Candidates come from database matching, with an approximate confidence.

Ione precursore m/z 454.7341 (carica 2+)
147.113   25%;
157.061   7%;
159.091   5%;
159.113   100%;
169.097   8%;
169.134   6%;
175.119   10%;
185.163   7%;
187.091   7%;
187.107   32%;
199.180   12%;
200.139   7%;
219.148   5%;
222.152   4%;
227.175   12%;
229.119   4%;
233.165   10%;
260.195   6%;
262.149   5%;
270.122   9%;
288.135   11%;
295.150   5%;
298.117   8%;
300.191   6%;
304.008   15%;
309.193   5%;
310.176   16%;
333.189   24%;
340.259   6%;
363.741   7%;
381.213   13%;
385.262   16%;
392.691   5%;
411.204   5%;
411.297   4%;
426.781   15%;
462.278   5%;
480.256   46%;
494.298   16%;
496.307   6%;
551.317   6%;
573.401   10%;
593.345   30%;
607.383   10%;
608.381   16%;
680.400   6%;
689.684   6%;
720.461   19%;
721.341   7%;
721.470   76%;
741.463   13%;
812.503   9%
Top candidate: EWLFASR - 0.99
Molecular formula: C43H61N11O11 | Precursor error: -1.7 ppm | Explained intensity: 22% | Backbone bonds with an ion: 5 of 6 | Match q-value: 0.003 | Protein: Vacuolar protein sorting-associated protein 18 homolog (VPS18, A6QR33) | Protein positions: 534-540
Ion assignments:
147.113   25% = none;
157.061   7% = none;
159.091   5% = imm. W;
159.113   100% = none;
169.097   8% = none;
169.134   6% = none;
175.119   10% = y1;
185.163   7% = none;
187.091   7% = none;
187.107   32% = none;
199.180   12% = none;
200.139   7% = none;
219.148   5% = none;
222.152   4% = none;
227.175   12% = none;
229.119   4% = none;
233.165   10% = none;
260.195   6% = none;
262.149   5% = y2;
270.122   9% = none;
288.135   11% = a2;
295.150   5% = none;
298.117   8% = b2-H2O;
300.191   6% = none;
304.008   15% = none;
309.193   5% = none;
310.176   16% = none;
333.189   24% = y3;
340.259   6% = none;
363.741   7% = none;
381.213   13% = y6-H2O 2+;
385.262   16% = none;
392.691   5% = none;
411.204   5% = b3-H2O;
411.297   4% = none;
426.781   15% = none;
462.278   5% = none;
480.256   46% = y4;
494.298   16% = none;
496.307   6% = none;
551.317   6% = none;
573.401   10% = none;
593.345   30% = y5;
607.383   10% = none;
608.381   16% = none;
680.400   6% = none;
689.684   6% = none;
720.461   19% = none;
721.341   7% = none;
721.470   76% = none;
741.463   13% = none;
812.503   9% = none

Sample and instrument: The sample was taken from Bos taurus. Conditions of this sample: material: testes parenchyma. Digestion: trypsin. For these measurements the instrument was Q Exactive and fragmentation was done by HCD.